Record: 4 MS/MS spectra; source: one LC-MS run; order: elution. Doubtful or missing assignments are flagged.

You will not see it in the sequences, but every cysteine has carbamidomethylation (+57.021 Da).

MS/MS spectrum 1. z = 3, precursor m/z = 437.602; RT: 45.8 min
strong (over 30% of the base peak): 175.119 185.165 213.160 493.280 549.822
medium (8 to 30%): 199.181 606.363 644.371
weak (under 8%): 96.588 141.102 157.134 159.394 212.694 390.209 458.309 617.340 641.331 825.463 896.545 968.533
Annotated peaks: 175.119 y(1) +R, 458.309 y(4) +IAV, 644.371 y(6) +GE, 493.280 y(9)++ +ANR, 549.822 y(10)++ +I, 606.363 y(11)++ +L, 213.160 b(2) +VL, 968.533 y(9)-NH3, 185.165 a(2)
What it could be:
  VLIANRGEIAVR - near certain, 99%

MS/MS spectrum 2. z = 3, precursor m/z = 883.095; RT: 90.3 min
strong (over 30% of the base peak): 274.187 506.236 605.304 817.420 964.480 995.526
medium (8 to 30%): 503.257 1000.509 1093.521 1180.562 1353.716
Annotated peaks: 274.187 y(2) +VR, 503.257 y(4) +ND, 817.420 y(7) +SQV, 964.480 y(8) +F, 1093.521 y(9) +E, 1180.562 y(10) +S, 506.236 b(4), 605.304 b(5) +V, 995.526 b(9)
What it could be:
  RSFDVPPPVLDDESEFSQVNDVR - very likely, 90%

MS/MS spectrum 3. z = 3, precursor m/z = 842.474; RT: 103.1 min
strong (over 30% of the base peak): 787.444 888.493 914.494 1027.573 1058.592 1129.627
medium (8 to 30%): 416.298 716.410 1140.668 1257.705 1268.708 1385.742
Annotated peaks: 416.298 y(3) +LRK, 716.410 y(6) +AND, 787.444 y(7) +A, 888.493 y(8) +T, 1058.592 y(10) +GL, 1129.627 y(11) +A, 1257.705 y(13) +GA, 1385.742 y(15) +GA, 914.494 b(8), 1027.573 b(9) +I, 1140.668 b(10) +I, 1268.708 b(12) +GA
What it could be:
  SEITRDVLIIGAGAAGLTAANDLRK - very likely, 90%

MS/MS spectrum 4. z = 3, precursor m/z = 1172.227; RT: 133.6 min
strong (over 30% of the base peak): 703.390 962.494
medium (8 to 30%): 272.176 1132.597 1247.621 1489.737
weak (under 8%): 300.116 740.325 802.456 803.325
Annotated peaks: 703.390 y(7), 802.456 y(8) +V, 962.494 y(9) +C, 1132.597 y(11) +GI, 1247.621 y(12) +D, 1489.737 y(14) +EL, 272.176 a(2)
What it could be:
  WIPSDLCETPEGAQEQLAELDGICVPGGFGIR - toss-up, 60%

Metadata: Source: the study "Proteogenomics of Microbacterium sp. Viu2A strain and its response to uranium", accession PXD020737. The sample under study is from Microbacterium sp. Digested with trypsin. Instrument of acquisition: Q Exactive HF.